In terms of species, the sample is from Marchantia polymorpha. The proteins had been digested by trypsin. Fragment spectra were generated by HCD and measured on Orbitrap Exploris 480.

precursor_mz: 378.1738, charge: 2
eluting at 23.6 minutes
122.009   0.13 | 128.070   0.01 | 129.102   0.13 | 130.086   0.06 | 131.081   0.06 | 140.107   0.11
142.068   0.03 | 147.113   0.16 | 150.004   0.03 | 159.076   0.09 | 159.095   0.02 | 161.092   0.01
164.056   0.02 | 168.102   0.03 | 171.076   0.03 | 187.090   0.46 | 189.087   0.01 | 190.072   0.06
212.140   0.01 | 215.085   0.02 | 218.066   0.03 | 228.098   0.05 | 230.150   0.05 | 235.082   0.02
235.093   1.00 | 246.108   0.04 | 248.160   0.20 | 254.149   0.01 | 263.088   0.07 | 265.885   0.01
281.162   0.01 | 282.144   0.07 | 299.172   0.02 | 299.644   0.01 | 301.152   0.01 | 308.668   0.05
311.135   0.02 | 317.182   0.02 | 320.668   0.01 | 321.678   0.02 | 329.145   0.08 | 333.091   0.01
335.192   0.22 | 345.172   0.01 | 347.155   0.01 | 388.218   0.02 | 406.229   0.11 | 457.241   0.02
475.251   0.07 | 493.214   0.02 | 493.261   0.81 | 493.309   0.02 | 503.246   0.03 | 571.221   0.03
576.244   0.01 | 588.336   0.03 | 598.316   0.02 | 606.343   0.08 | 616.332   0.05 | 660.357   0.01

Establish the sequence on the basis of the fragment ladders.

With m/z 378.1738 and charge 2+, the precursor has a neutral mass of 754.333 Da.

y series, C-terminal residue first, counted from water plus a proton (19.018):
y1 147.113: +128.095 = K
y2 248.160: +101.047 = T
y3 335.192: +87.032 = S
y4 406.229: +71.037 = A
y5 493.261: +87.032 = S
y6 606.343: +113.082 = L/I
Last y -> MH+ (whole peptide): 149.00 = C(+45.99)

This spectrum was matched to C[Methylthio]LSASTK, which has a computed mass of 754.335 Da. Telling L from I takes more than these masses.

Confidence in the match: near certain
Labelled peaks:
147.113 → y1
248.160 → y2
335.192 → y3
406.229 → y4
493.261 → y5
606.343 → y6
263.088 → b2
129.102 → y1-H2O
130.086 → y1-NH3
230.150 → y2-H2O
317.182 → y3-H2O
388.218 → y4-H2O
475.251 → y5-H2O
588.336 → y6-H2O
122.009 → a1
235.093 → a2
131.081 → internal-SA-CO
159.076 → internal-SA
161.092 → internal-ST-CO
171.076 → internal-ST-H2O
189.087 → internal-ST
228.098 → internal-SAS-H2O
246.108 → internal-SAS
347.155 → internal-SAST